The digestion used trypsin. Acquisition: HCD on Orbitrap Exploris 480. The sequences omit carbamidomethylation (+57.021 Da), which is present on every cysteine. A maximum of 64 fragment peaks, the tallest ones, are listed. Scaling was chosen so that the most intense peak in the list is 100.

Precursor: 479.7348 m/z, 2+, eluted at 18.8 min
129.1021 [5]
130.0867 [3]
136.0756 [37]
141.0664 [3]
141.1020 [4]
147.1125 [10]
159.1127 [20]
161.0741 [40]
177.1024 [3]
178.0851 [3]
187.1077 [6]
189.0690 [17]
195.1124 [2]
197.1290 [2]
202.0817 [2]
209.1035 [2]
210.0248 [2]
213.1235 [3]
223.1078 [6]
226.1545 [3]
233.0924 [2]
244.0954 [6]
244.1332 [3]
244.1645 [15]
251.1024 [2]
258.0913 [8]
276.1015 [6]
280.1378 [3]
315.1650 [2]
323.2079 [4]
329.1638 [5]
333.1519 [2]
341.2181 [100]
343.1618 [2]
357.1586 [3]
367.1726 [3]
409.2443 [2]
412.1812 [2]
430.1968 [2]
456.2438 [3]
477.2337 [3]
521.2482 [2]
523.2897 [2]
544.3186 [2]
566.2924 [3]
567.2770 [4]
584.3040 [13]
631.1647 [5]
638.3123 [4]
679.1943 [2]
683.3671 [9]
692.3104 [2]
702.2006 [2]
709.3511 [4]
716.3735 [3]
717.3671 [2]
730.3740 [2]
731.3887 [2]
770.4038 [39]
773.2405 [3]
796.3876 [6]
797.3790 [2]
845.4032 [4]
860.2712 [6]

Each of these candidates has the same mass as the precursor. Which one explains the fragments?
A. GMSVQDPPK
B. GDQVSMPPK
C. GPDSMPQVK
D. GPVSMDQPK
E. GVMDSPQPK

A = GMSVQDPPK.

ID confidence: 0.99
Identified fragments: 341.2181 -> y3+, 161.0741 -> a2+, 770.4038 -> y7+, 159.1127 -> internal SV-CO, 189.0690 -> b2+, 244.1645 -> y2+, 584.3040 -> y5+, 147.1125 -> y1+, 683.3671 -> y6+, 258.0913 -> b3-H2O+, 187.1077 -> internal SV, 276.1015 -> b3+, 129.1021 -> y1-H2O+, 323.2079 -> y3-H2O+, 567.2770 -> y5-NH3+, 357.1586 -> b4-H2O+, 130.0867 -> y1-NH3+, 456.2438 -> y4+, 226.1545 -> y2-H2O+, 566.2924 -> y5-H2O+, 195.1124 -> internal PP, 343.1618 -> internal VQD, 315.1650 -> internal SVQ